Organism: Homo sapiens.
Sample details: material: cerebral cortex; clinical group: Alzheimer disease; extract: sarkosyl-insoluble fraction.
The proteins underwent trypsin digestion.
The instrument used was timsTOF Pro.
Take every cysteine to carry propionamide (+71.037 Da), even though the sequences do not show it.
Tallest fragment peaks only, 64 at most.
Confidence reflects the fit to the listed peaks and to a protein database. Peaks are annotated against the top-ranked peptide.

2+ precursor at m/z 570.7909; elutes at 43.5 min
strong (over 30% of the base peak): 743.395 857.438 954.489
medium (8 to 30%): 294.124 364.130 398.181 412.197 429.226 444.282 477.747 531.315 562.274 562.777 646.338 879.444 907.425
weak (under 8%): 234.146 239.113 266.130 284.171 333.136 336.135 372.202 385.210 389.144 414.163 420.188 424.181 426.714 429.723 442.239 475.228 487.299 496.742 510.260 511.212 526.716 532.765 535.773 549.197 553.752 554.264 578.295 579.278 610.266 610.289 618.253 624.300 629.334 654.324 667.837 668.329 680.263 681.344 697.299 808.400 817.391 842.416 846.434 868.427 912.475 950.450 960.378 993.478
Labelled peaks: 234.146 -> y2+, 444.282 -> y4+, 531.315 -> y5+, 646.338 -> y6+, 743.395 -> y7+, 372.202 -> y7++, 857.438 -> y8+, 429.226 -> y8++, 954.489 -> y9+, 477.747 -> y9++, 398.181 -> b3+, 610.266 -> b5+, 697.299 -> b6+, 907.425 -> b8+, 266.130 -> b2-H2O+, 680.263 -> b6-NH3+, 562.274 -> prec-NH3++, 385.210 -> SPIS internal, 414.163 -> NPDS internal, 424.181 -> PNPD internal, 510.260 -> PDSPI internal, 511.212 -> PNPDS internal, 562.777 -> prec-NH3++ isotope
Rank 1: WPNPDSPISK, confident
PTMs: none
Precursor mass error: +5.4 ppm
Matched intensity: 64%
Bond coverage: 7 of 9
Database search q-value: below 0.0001
From protein: Receptor-type tyrosine-protein phosphatase zeta (PTPRZ1, P23471)
Protein's organism: Homo sapiens
Observed mass: 1139.567 Da